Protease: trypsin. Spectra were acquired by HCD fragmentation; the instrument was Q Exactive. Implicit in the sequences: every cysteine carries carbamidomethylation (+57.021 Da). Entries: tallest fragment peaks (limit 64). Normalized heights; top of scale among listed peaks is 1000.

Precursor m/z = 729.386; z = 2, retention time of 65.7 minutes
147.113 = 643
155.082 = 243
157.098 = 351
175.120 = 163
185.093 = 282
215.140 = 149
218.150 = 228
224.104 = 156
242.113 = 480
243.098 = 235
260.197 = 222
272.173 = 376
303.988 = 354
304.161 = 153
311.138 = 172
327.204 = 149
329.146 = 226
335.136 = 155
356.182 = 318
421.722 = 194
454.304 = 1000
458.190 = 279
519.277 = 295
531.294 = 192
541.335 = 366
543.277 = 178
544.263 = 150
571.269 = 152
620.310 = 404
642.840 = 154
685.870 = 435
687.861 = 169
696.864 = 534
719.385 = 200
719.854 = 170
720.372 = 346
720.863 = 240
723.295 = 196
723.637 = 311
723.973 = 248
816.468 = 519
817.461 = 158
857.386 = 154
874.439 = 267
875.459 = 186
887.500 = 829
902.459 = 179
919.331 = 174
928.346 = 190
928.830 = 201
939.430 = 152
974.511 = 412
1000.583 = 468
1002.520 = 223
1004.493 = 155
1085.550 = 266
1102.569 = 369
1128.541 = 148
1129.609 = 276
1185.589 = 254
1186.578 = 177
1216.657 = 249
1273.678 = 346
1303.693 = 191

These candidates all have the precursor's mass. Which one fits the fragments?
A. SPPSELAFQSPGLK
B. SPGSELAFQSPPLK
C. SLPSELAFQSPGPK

Answer: B

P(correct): 0.99
Assignments: y1 147.113, internal PG 155.082, a2 157.098, b2 185.093, b3-H2O 224.104, b3 242.113, y2 260.197, b4-H2O 311.138, b4 329.146, y4 454.304, b5 458.190, y5 541.335, a6 543.277, b6 571.269, y13²⁺ 685.870, y7 816.468, y8 887.500, y9 1000.583, y11 1216.657, y12 1273.678